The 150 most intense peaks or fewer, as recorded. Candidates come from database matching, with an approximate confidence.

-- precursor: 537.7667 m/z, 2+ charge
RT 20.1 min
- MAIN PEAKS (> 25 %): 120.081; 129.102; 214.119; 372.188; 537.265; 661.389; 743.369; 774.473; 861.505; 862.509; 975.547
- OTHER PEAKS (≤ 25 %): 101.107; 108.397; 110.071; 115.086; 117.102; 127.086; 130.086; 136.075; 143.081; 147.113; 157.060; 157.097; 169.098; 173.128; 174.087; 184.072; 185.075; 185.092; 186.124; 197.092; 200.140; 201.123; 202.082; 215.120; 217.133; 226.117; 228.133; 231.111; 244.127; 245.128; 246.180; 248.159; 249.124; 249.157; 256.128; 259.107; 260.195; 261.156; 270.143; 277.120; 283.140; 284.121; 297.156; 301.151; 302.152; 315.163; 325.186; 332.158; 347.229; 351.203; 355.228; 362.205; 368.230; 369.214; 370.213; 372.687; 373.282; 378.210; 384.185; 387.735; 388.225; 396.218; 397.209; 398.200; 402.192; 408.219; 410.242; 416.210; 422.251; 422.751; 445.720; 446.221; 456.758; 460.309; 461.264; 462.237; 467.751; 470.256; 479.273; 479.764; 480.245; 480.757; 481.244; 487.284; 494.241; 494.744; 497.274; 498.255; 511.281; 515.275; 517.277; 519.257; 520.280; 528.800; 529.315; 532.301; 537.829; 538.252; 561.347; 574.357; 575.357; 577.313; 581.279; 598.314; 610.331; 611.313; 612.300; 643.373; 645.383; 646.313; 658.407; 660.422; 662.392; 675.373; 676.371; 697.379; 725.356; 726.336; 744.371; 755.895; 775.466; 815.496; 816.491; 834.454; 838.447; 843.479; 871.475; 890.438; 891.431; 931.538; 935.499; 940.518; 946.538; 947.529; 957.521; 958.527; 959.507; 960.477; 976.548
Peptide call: SPFPEEVNR (0.99)
Mods: none
Elemental formula: C47H71N13O16
Theoretical neutral mass: 1073.5142 Da
Bonds covered: 6 of 8
Protein match: UDP-N-acetylglucosamine 2-epimerase (non-hydrolyzing) (Celly_1355, F0RHE1)
Neutral mass: 1073.519 Da
Fragment annotation:
120.08  F immonium
157.10  a(2)+
185.09  b(2)+
332.16  b(3)+
372.19  y(6)++
372.69  y(6)++ M+1
388.23  y(3)+
445.72  y(7)++
446.22  y(7)++ M+1
494.24  y(8)++
494.74  y(8)++ M+1
517.28  y(4)+
646.31  y(5)+
725.36  y(6)-H2O+
726.34  y(6)-NH3+
743.37  y(6)+
744.37  y(6)+ M+1
890.44  y(7)+
Probably mixed in: VNSISNITVK, 2+, precursor 537.81. Ions: y(1)+ 147.11, b(2)+ 214.12, y(2)+ 246.18, b(3)+ 301.15, y(3)+ 347.23, y(4)+ 460.31, y(5)+ 574.36, y(6)+ 661.39, y(7)+ 774.47, y(8)+ 861.51, y(9)+ 975.55

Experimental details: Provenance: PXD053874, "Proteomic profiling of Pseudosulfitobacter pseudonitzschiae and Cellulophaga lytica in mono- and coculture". The study's record names Cellulophaga lytica and Pseudosulfitobacter pseudonitzschiae. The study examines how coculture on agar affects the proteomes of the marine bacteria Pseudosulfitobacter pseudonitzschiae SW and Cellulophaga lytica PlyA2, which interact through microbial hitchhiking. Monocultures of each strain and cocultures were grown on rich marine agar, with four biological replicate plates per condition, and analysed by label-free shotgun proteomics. Protein digestion was performed with trypsin. Mass spectrometer Orbitrap Exploris 480, fragmentation HCD.